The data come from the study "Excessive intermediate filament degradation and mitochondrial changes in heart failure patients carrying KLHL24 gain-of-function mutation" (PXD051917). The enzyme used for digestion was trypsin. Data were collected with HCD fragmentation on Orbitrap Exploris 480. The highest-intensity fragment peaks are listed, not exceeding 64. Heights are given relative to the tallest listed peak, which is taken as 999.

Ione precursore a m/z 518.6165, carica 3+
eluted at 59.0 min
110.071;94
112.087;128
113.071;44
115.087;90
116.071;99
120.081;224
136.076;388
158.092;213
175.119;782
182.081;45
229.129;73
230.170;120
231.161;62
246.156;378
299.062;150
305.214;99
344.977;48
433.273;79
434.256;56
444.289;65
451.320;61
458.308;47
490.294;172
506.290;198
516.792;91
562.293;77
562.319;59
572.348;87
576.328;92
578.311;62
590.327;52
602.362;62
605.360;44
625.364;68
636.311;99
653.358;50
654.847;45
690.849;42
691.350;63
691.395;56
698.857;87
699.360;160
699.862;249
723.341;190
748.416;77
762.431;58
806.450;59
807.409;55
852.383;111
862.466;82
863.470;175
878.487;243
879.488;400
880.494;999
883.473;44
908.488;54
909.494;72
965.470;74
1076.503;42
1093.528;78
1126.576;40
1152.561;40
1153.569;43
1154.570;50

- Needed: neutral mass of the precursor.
  First m/z − 1.00728, then × 3: 1552.828 Da.

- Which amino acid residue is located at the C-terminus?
  The residue is arginine (R).

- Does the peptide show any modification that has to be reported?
  Yes, it carries a TMTpro tag on the N-terminus.

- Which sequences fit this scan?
  (+304.21)-RQLESGGFEAR
How sure: 0.99
Other possibilities: nothing close

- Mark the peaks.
  y1 at 175.119, y2 at 246.156, F immonium at 120.081, y1-17 at 158.092, y7 at 723.341, R-17 immonium at 112.087, y8 at 852.383, y6 at 636.311, intact tag at 305.214, b7^2 at 516.792, b2-17 at 572.348, y10 at 1093.528, y9 at 965.470, y2-17 at 229.129, b1^2 at 231.161, b8^2 at 590.327, b9^2 at 654.847, y10-17 at 1076.503
Another precursor seems to contribute: (+304.21)-SGELAVR (2+, m/z 518.31): y4 at 458.308, b3 at 578.311, b4 at 691.395, b5 at 762.431